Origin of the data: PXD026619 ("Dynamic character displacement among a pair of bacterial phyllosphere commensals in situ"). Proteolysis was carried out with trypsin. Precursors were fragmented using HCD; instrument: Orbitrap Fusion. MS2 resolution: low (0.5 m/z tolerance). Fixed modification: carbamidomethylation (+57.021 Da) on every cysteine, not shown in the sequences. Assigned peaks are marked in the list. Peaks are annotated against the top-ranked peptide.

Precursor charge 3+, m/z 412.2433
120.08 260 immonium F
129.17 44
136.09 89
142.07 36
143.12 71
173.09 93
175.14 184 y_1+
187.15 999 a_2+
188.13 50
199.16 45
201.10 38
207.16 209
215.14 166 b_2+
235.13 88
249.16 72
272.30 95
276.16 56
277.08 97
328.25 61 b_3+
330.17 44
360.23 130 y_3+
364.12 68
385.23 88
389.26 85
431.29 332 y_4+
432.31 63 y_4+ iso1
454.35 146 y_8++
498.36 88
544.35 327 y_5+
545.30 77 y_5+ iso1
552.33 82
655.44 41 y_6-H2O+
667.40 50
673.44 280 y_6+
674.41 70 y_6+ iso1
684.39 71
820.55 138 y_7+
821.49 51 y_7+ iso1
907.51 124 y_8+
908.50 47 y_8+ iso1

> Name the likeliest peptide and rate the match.
TLLSFEIAGKR
Confidence: 0.99